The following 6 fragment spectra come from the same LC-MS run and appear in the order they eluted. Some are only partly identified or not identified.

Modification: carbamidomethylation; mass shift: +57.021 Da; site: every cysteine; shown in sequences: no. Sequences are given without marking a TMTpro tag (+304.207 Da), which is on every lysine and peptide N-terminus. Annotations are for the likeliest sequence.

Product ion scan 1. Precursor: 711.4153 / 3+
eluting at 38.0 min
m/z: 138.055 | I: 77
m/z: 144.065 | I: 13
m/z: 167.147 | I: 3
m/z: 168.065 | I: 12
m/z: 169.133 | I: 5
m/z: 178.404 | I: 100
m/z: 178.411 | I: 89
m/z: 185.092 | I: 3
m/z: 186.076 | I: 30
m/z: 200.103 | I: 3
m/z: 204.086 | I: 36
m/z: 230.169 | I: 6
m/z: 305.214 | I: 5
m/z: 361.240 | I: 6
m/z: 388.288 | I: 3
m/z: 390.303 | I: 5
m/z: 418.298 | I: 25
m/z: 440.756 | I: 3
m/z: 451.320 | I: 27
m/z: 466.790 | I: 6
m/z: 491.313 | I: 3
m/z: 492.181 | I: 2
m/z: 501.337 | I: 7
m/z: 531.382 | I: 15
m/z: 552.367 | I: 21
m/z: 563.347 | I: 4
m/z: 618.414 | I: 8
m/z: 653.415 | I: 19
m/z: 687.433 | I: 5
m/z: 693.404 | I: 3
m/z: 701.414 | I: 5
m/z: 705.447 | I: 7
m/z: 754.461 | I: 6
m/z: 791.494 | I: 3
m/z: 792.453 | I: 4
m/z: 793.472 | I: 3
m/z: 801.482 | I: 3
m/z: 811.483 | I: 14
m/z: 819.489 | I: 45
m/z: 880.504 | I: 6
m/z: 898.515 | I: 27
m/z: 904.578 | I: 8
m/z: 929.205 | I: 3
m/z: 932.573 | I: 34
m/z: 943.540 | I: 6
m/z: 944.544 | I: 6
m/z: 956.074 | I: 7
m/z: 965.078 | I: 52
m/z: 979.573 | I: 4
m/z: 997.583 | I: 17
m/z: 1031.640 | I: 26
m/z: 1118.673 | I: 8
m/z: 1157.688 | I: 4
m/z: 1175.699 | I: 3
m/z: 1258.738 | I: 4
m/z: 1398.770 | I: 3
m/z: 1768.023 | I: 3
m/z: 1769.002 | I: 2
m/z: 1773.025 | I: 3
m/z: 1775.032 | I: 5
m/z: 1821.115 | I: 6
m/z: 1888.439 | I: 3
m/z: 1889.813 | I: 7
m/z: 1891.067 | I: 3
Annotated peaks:
* 138.055 = oxonium HexNAc fragment
* 965.078 = Y0++
* 819.489 = b5
* 204.086 = oxonium HexNAc
* 932.573 = b6
* 186.076 = oxonium HexNAc-H2O
* 451.320 = y1
* 898.515 = y6
* 1031.640 = b7
* 418.298 = b1
* 552.367 = y2
* 653.415 = y3
* 997.583 = y7
* 531.382 = b2
* 811.483 = y5
* 144.065 = oxonium HexNAc fragment
* 168.065 = oxonium HexNAc-2H2O
* 1118.673 = b8
* 618.414 = b3
* 904.578 = a6
* 705.447 = b4
* 880.504 = y6-H2O
* 754.461 = y4
* 305.214 = whole tag
* 390.303 = a1
* 687.433 = b4-H2O
* 1157.688 = b9-H2O
* 979.573 = y7-H2O
* 1258.738 = b10-H2O
* 793.472 = y5-H2O
* 791.494 = a5
* 1398.770 = y11
* 1175.699 = b9
* 440.756 = y6-H2O++
* 801.482 = b5-H2O
Top hit: IISSNIVSGTTTK + O-linked sugar of composition HexNAc1 (+203.079 Da) (site open)
Confidence in the match: high

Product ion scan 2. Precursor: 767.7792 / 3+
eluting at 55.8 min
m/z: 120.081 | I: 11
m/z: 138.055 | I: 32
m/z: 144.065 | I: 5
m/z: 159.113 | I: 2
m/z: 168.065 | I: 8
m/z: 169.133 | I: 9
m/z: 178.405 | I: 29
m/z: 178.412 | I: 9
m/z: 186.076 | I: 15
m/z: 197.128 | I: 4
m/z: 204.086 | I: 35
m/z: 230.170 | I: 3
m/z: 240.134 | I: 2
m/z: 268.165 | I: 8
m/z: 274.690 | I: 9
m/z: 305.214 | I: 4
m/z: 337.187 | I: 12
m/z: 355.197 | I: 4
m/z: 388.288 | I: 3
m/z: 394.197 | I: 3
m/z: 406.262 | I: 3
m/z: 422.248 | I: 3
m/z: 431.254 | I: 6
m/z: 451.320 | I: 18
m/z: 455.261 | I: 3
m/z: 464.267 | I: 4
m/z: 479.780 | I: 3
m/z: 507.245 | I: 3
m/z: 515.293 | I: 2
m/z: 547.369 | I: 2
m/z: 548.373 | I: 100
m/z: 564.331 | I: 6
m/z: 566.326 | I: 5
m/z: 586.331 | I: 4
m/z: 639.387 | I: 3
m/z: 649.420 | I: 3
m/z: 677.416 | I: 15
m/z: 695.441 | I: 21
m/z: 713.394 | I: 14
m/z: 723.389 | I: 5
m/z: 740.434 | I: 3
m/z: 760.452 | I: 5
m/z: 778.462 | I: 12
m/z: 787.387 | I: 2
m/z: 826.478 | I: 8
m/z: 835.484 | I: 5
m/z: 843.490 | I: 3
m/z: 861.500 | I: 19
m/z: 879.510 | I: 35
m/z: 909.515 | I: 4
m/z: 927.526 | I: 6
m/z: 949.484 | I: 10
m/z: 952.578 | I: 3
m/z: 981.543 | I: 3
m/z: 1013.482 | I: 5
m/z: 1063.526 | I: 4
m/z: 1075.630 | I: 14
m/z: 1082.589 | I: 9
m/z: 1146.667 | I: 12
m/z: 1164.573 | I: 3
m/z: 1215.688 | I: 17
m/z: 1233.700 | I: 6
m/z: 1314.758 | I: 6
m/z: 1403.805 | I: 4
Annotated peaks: nothing assigned
Top hit: unknown

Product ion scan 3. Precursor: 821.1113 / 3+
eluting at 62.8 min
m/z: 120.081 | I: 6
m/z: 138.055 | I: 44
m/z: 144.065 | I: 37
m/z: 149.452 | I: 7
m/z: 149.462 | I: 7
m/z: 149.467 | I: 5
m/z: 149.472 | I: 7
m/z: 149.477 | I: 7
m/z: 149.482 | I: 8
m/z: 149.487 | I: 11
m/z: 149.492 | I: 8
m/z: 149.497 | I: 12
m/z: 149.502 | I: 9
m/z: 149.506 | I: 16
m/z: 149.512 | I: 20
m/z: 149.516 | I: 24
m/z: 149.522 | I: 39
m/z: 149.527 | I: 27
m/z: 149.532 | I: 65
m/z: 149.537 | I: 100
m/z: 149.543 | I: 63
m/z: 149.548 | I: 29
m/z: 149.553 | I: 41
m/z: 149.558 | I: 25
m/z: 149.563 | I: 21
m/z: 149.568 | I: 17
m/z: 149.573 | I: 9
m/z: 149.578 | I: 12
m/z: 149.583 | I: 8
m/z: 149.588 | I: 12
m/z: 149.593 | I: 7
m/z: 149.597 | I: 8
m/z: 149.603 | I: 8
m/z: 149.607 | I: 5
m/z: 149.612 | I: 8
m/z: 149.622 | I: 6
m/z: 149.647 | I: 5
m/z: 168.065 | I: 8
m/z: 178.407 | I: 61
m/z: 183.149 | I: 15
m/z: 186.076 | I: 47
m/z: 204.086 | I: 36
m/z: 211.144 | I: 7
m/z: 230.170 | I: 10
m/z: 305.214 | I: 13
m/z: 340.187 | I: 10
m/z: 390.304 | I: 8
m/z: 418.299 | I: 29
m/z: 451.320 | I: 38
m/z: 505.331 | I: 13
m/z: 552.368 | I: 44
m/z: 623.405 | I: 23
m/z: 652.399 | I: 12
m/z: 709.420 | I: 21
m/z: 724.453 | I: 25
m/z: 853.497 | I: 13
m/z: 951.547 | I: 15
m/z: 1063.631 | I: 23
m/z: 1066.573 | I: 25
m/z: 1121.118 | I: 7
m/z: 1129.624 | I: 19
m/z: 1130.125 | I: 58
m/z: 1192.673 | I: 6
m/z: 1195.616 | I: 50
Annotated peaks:
* 1195.616 = b8
* 186.076 = oxonium HexNAc-H2O
* 138.055 = oxonium HexNAc fragment
* 552.368 = y2
* 451.320 = y1
* 144.065 = oxonium HexNAc fragment
* 204.086 = oxonium HexNAc
* 418.299 = b1
* 1066.573 = b7
* 724.453 = y4
* 1063.631 = y7
* 623.405 = y3
* 709.420 = b4
* 1129.624 = Y0++
* 951.547 = b6
* 853.497 = y5
* 505.331 = b2
* 305.214 = whole tag
* 652.399 = b3
* 340.187 = internal-EPL
* 168.065 = oxonium HexNAc-2H2O
* 390.304 = a1
* 1192.673 = y8
* 120.081 = immonium F
Top hit: LSFGLEDEPLETATK plus O-linked sugar of composition HexNAc1 (+203.079 Da), site not determined
Confidence in the match: high

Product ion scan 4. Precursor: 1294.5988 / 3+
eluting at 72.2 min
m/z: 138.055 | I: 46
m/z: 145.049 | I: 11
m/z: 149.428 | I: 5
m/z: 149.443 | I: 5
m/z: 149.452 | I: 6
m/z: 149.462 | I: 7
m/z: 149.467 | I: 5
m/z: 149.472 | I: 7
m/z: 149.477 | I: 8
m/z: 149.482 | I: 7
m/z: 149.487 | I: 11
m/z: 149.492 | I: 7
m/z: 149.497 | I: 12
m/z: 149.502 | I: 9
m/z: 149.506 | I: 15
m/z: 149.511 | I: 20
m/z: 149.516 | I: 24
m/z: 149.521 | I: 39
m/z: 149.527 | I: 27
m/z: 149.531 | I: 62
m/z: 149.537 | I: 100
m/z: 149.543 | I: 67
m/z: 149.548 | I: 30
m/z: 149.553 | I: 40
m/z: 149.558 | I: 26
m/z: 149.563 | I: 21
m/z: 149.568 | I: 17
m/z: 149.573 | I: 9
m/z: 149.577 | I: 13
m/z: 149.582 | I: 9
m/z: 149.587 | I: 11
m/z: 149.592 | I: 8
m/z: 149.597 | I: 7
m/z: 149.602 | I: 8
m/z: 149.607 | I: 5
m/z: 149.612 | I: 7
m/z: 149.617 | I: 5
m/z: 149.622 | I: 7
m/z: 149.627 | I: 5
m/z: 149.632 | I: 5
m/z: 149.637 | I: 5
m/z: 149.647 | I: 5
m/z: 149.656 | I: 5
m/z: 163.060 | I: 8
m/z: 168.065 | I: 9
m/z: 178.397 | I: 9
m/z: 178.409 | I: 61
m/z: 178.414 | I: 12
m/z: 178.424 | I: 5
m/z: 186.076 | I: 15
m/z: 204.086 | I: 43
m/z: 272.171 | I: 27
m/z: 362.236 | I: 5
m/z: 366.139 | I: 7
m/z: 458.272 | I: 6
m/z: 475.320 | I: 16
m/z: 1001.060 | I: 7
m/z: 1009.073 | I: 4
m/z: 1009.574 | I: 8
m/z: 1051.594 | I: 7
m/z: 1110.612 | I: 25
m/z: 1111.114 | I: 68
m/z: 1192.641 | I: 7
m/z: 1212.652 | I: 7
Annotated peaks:
* 138.055 = oxonium HexNAc fragment
* 204.086 = oxonium HexNAc
* 272.171 = y2
* 1110.612 = Y1++
* 475.320 = b2
* 186.076 = oxonium HexNAc-H2O
* 168.065 = oxonium HexNAc-2H2O
* 1009.574 = Y0++ iso1
* 366.139 = oxonium HexHexNAc
* 458.272 = y4
* 362.236 = b1
* 1009.073 = Y0++
Top hit: GLPSLTSVSWN[Glycan:HexNAc2Hex9]ISVPR
Confidence in the match: high

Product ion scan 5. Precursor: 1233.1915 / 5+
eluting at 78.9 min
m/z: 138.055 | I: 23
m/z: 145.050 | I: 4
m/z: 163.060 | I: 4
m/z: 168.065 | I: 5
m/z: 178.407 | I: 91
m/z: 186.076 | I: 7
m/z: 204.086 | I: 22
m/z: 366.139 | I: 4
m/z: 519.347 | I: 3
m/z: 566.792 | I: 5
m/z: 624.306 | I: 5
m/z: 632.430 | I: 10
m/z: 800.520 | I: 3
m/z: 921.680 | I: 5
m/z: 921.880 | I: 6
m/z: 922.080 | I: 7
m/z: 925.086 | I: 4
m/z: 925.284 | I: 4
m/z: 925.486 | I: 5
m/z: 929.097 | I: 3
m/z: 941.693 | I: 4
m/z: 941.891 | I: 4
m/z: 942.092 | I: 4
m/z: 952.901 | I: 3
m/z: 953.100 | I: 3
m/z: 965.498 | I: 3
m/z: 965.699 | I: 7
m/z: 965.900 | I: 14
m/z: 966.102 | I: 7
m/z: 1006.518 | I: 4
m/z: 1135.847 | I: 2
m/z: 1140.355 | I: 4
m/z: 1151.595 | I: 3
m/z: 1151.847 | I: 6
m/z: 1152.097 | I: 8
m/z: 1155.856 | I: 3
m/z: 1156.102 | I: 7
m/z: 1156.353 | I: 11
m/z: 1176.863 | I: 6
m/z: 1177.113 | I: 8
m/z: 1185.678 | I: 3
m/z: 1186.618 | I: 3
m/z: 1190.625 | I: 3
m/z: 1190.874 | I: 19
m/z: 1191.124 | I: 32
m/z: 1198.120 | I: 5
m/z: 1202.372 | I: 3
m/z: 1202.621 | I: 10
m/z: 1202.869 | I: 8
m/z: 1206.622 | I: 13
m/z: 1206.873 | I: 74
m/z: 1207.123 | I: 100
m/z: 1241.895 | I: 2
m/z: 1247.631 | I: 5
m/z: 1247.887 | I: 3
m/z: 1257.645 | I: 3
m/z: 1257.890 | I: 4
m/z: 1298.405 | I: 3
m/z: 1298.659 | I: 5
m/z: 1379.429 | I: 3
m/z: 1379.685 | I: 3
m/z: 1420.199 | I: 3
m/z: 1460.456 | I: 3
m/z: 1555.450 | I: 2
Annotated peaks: nothing assigned
Top hit: none found

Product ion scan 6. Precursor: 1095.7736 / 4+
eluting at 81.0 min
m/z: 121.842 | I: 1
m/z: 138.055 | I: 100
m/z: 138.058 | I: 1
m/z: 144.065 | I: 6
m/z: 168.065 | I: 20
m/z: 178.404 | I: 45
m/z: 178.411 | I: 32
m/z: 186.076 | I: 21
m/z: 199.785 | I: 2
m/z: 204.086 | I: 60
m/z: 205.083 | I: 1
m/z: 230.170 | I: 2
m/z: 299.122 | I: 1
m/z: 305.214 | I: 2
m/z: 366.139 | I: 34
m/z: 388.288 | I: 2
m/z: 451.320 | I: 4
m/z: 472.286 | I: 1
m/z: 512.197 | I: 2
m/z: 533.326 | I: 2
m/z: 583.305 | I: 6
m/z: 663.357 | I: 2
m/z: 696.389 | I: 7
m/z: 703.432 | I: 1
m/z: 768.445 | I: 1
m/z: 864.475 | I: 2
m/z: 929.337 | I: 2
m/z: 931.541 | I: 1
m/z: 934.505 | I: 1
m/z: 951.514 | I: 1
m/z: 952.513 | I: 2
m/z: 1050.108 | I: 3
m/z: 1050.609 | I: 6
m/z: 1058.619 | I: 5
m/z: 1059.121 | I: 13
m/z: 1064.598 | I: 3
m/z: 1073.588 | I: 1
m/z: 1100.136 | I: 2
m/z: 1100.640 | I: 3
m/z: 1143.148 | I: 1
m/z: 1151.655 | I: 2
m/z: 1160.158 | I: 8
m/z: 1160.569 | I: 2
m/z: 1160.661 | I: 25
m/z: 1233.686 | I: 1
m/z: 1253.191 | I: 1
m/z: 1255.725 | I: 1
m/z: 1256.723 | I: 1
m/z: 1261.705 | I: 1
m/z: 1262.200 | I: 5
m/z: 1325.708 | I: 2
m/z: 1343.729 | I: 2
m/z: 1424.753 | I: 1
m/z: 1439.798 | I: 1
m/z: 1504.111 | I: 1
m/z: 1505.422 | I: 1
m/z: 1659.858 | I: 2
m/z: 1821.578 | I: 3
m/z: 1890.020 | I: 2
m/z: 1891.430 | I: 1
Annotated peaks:
* 138.055 = oxonium HexNAc fragment
* 204.086 = oxonium HexNAc
* 366.139 = oxonium HexHexNAc
* 186.076 = oxonium HexNAc-H2O
* 168.065 = oxonium HexNAc-2H2O
* 1059.121 = Y0++ iso1
* 1160.158 = Y1++
* 696.389 = b3
* 583.305 = b2
* 144.065 = oxonium HexNAc fragment
* 1058.619 = Y0++
* 451.320 = y1
* 1064.598 = b7
* 305.214 = whole tag
* 512.197 = oxonium HexHexNAcFuc
* 1325.708 = b9
* 864.475 = b5
* 1261.705 = Y2++
* 951.514 = b6
Top hit: YDLPASINFILNK carrying about 2264 Da of N-glycan of unsettled composition
Confidence in the match: high

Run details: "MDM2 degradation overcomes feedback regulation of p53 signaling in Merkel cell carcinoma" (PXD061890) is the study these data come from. The sample was obtained from Homo sapiens. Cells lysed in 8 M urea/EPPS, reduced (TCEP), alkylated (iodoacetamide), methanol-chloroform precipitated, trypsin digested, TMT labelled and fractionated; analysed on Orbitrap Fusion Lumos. Digestion protease: trypsin. Peptides were fragmented with HCD and the spectra were recorded on Orbitrap Fusion Lumos.